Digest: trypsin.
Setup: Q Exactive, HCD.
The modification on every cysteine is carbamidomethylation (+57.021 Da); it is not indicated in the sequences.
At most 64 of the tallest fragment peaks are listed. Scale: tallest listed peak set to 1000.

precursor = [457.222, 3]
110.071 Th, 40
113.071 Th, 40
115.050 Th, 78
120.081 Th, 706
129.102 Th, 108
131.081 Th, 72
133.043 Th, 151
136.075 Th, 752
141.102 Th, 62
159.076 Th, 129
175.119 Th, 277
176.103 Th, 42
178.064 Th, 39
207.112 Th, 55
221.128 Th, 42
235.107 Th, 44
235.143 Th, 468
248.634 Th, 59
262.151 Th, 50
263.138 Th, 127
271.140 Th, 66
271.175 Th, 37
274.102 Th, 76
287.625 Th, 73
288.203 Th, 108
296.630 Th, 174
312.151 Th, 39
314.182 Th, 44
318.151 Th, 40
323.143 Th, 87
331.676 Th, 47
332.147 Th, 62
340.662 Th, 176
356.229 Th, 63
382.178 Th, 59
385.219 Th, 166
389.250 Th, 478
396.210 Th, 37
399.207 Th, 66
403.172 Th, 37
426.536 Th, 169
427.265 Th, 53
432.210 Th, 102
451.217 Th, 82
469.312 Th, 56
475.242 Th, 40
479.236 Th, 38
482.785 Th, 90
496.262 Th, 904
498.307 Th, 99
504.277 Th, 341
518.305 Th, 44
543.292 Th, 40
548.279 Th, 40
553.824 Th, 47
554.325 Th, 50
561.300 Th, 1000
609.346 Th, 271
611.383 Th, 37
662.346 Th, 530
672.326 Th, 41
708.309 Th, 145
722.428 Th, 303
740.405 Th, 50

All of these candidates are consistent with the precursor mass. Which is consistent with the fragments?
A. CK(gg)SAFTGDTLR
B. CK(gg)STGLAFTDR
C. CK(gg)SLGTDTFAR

A, sequence CK(gg)SAFTGDTLR.

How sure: near certain
Fragment matches: {"561.300": "y5", "120.081": "imm. F", "662.346": "y6", "389.250": "y3", "504.277": "y4", "175.119": "y1", "133.043": "a1", "708.309": "b5", "159.076": "internal SA", "288.203": "y2", "432.210": "y8-NH3^2+", "451.217": "precursor-H2O^3+", "274.102": "internal TGD", "131.081": "internal SA-CO", "331.676": "y6^2+", "475.242": "y9-H2O^2+", "548.279": "internal K(gg)SAF", "543.292": "y5-H2O", "403.172": "b2", "396.210": "y7-H2O^2+", "271.175": "y2-NH3"}